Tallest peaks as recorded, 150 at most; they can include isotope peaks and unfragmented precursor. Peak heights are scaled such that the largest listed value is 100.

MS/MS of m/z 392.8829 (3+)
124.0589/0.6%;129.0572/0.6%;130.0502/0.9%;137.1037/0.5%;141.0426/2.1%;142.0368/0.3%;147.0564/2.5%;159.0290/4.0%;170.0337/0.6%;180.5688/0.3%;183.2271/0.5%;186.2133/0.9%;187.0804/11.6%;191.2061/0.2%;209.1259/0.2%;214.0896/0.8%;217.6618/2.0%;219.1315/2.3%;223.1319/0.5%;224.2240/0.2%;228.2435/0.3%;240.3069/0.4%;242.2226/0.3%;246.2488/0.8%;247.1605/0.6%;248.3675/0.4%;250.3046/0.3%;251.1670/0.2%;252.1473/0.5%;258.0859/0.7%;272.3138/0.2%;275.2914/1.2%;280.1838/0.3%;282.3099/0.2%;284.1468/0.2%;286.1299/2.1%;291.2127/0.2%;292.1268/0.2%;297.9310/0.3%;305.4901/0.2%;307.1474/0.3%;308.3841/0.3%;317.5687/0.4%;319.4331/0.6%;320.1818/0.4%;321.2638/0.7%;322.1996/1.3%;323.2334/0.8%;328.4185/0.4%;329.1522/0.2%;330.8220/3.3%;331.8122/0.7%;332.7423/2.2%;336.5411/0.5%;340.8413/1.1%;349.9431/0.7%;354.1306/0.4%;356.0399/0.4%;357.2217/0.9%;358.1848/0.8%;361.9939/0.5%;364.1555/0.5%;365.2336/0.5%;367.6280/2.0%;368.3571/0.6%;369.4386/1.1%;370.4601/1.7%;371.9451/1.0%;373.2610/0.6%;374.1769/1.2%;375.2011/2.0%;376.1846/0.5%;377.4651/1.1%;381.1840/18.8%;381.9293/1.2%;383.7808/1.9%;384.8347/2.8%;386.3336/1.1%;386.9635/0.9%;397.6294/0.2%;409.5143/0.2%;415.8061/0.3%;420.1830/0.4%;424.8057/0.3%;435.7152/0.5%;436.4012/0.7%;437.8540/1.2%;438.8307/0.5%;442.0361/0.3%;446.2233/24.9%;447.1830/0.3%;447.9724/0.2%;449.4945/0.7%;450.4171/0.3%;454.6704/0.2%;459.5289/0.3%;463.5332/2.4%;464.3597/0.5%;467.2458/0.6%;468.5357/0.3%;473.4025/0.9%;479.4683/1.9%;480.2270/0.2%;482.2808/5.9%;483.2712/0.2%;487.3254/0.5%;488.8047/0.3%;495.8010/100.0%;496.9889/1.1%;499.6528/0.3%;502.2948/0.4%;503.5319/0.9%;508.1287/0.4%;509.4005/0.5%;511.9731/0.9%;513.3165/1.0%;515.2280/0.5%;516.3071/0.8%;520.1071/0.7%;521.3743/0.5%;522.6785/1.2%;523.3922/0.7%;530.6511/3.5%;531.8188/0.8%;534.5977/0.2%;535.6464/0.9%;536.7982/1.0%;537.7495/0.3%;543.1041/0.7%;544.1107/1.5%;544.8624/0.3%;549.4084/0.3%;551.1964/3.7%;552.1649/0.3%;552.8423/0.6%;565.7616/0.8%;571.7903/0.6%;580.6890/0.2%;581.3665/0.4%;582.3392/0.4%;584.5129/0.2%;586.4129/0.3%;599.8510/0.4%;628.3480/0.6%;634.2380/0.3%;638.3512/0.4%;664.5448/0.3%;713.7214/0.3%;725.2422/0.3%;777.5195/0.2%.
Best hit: unknown
Precursor neutral mass: 1175.627 Da

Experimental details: The sample originates from Staphylococcus aureus subsp. aureus str. Newman. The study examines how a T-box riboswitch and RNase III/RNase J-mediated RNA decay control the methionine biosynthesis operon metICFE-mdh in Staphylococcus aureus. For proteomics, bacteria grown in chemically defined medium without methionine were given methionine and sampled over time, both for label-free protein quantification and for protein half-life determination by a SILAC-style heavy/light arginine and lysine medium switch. Cleaved with trypsin. Fragmentation | CID.